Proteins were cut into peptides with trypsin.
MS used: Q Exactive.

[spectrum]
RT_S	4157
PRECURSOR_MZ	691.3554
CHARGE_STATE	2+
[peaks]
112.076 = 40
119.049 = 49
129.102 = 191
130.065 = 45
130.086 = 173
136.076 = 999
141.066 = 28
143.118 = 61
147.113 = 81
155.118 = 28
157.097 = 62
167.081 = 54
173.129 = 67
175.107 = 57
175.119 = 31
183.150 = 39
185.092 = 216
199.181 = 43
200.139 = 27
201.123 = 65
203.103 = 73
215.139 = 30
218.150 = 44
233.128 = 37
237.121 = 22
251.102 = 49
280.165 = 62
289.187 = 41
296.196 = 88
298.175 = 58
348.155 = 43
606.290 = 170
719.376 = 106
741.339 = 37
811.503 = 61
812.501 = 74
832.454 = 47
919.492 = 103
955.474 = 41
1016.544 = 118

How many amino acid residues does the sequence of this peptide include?
13 amino acid residues.

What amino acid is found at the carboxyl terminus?
Lysine, symbol K.

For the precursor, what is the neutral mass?
1380.696 Da, where the mass equals 2 times (m/z − 1.00728).

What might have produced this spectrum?
TTYPSLLGMEAAK - 0.99

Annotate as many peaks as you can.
{"immonium Y": 136.08, "b2-H2O": 185.09, "y1-H2O": 129.10, "y1-NH3": 130.09, "y6": 606.29, "y10": 1016.54, "y7": 719.38, "y9": 919.49, "y1": 147.11, "b2": 203.10, "y2-NH3": 201.12, "int(PSL-H2O)": 280.17, "int(PSL)": 298.18, "a2": 175.11, "y8": 832.45, "y2": 218.15, "b3-H2O": 348.16, "y3": 289.19, "y2-H2O": 200.14}

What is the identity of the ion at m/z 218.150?
That's y2 at m/z 218.150, in other words the last 2 residues (AK), charge 1+.

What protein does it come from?
Farnesyl diphosphate synthase (BG04_1373, A0A0B6AJ33), residues 249 to 261.

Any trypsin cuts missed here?
No missed cleavages.

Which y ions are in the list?
y1, y2, y3, y6, y7, y8, y9 and y10.